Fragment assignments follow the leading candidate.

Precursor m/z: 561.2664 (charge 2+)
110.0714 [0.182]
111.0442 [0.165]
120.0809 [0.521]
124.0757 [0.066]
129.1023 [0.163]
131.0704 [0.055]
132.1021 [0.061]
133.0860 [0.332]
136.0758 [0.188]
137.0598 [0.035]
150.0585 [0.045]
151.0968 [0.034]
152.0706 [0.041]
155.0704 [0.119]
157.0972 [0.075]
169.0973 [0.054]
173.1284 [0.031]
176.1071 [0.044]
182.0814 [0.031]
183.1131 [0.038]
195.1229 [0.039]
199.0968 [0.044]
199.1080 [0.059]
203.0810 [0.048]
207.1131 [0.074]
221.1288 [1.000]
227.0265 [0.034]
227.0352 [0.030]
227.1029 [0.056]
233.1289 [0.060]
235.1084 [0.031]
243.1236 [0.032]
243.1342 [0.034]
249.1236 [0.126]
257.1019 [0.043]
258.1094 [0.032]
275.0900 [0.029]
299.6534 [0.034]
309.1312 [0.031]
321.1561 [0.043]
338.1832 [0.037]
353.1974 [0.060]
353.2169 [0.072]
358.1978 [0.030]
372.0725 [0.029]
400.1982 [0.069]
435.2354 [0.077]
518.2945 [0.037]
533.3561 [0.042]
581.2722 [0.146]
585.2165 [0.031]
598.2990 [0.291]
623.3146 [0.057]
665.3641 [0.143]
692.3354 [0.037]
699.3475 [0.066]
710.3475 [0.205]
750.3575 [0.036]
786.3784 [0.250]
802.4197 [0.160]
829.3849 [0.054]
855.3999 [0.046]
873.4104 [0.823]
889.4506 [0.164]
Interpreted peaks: [(182.0814, "y1 +Y"), (338.1832, "y2 +R"), (598.2990, "y4 +PY"), (299.6534, "y4++"), (699.3475, "y5 +T"), (786.3784, "y6 +S"), (873.4104, "y7 +S"), (249.1236, "b2 +TF"), (321.1561, "y2-NH3"), (581.2722, "y4-NH3"), (855.3999, "y7-H2O"), (221.1288, "a2"), (199.1080, "internal TP"), (207.1131, "internal FS-CO"), (235.1084, "internal FS"), (120.0809, "imm(F)"), (136.0758, "imm(Y)")]
Matches:
#1 TFSSTPYRY: 0.99
Modifications: none
Matched intensity: 53%
Bond coverage: 6 of 8
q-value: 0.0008
From protein: Guanine nucleotide-exchange factor SEC12 (PREB, Q9HCU5)
Neutral mass: 1120.518 Da
Order taken from the database: T1-F2, P6-Y7

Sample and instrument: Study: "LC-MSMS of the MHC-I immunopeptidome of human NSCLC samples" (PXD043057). Organism of origin: Homo sapiens. Sample details: material: lung tumor tissue; clinical group: non-small cell lung carcinoma; extract: MHC class I immunoprecipitation (W6/32), eluted peptides. These are peptides measured without any protease digest. Note that the instrument was orbitrap.